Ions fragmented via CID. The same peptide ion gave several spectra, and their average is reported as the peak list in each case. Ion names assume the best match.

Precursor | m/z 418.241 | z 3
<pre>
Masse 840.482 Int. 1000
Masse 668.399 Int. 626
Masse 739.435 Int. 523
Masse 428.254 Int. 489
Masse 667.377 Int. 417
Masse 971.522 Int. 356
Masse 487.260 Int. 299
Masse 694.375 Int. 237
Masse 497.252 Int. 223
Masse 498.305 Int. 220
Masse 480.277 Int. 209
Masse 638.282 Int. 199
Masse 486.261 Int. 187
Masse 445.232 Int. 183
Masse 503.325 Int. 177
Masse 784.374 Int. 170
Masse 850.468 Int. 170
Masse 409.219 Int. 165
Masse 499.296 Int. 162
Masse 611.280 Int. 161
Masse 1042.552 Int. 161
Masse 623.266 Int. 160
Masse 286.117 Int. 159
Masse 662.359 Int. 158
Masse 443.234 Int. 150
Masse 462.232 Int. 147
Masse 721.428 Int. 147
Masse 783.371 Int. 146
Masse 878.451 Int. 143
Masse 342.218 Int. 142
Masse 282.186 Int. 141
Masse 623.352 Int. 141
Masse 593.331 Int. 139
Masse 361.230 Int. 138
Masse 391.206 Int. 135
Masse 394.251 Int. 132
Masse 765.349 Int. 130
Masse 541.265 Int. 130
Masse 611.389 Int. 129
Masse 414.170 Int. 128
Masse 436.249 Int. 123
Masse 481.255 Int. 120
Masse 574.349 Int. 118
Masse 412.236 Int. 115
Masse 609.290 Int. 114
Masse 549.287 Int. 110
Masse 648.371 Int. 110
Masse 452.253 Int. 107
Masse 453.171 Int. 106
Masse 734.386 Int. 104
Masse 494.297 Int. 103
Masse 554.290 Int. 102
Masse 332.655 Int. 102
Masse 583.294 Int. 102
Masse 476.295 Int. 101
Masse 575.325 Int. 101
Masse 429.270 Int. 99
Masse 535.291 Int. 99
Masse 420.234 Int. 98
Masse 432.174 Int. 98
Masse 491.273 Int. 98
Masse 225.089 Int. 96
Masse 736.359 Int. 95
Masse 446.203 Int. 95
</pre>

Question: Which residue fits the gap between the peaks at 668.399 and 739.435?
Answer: The gap amounts to 71.036; the matching residue is alanine (A) at residue mass 71.037.

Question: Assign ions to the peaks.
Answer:
361.23 → y3
498.31 → y4
611.39 → y5
668.40 → y6
739.44 → y7
840.48 → y8
971.52 → y9
486.26 → y9 2+
1042.55 → y10
282.19 → b3
497.25 → b10 2+
480.28 → y4-H2O
481.26 → y4-NH3
721.43 → y7-H2O
412.24 → p-H2O 3+
409.22 → GIHT internal

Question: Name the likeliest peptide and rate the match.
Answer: PLAMTAGIHTLK
Certainty: confident, 99%

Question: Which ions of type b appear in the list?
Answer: b3 and b10.

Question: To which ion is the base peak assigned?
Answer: The m/z 840.482 peak is y8, meaning the last 8 residues (TAGIHTLK), charge 1+.